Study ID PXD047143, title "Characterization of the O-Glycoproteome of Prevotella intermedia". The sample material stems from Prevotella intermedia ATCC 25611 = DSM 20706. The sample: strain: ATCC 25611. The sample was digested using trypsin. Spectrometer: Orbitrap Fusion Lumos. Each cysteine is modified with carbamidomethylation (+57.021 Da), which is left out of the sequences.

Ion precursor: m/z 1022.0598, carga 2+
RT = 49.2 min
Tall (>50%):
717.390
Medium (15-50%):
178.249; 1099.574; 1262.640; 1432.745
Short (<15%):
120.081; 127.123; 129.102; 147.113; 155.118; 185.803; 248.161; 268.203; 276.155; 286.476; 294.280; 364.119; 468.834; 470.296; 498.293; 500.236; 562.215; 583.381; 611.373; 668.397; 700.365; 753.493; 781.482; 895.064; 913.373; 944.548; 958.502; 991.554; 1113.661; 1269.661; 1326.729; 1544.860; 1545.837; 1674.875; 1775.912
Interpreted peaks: a1 (127.123) | b1 (155.118) | b2 (268.203) | a4 (470.296) | b4 (498.293) | a5 (583.381) | b5 (611.373) | b6 (668.397) | y7-NH3 (700.365) | y7 (717.390) | a7 (753.493) | b7 (781.482) | b8 (944.548) | y11 (1099.574) | y12 (1262.640) | b12 (1326.729) | y14 (1432.745) | y15 (1545.837) | y16 (1674.875) | y17 (1775.912)
First choice: [Delta:H(2)C(2)]-KITELGIYPAVDPLGSTSR - 0.65
Observed mass: 2042.105 Da